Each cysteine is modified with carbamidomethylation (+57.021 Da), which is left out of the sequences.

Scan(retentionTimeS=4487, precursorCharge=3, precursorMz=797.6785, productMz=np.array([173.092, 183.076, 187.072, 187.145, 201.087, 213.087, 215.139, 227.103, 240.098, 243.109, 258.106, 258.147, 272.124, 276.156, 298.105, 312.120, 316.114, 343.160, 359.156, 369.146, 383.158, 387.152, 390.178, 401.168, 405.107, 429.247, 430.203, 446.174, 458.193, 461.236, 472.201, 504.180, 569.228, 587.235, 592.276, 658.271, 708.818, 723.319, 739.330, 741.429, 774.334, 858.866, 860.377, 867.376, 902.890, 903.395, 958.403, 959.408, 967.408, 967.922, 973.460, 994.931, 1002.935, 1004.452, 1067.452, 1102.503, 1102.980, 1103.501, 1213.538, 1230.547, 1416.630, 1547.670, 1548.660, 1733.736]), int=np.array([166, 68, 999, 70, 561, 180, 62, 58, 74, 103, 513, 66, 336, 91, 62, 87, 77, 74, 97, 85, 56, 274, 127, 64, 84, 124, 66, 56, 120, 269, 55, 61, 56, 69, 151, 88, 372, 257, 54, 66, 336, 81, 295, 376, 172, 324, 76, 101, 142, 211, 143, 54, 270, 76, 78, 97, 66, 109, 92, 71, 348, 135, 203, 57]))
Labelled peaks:
276.156 → y2
461.236 → y4
592.276 → y5
723.319 → y6
860.377 → y7
973.460 → y8
1102.503 → y9
1230.547 → y10
1416.630 → y12
708.818 → y12++
1547.670 → y13
774.334 → y13++
1733.736 → y14
867.376 → y14++
902.890 → y15++
967.408 → y16++
1002.935 → y17++
1067.452 → y18++
1102.980 → y19++
187.072 → b2
258.106 → b3
387.152 → b4
458.193 → b5
587.235 → b6
658.271 → b7
258.147 → y2-H2O
1213.538 → y10-NH3
858.866 → y14-NH3++
958.403 → y16-H2O++
240.098 → b3-H2O
369.146 → b4-H2O
569.228 → b6-H2O
359.156 → a4
173.092 → int(AE-CO)
183.076 → int(AE-H2O)
201.087 → int(AE)
272.124 → int(AAE)
343.160 → int(AAEA)
401.168 → int(AEAE)
446.174 → int(MGEQ)
903.395 → y15++ M+1
1103.501 → y9 M+1
1548.660 → y13 M+1
Candidates:
1) DAAEAEAWMGEQELHMMGQEK (prob. 0.99)
Calculated monoisotopic mass: 2389.9977 Da
Precursor mass error: +6.7 ppm
Bonds covered: 16 of 20
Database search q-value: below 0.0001
Organism: Mus musculus
Neutral mass: 2390.014 Da
Stretches of unproven order: D1-A2, G10-E11, G18-Q19, E20-K21

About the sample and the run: The sample was obtained from Mus musculus. Experimental condition: material: brain tryptic digest; dose: 100 ng peptide injected. Proteins were subjected to digestion with trypsin. Acquired on Q Exactive with HCD.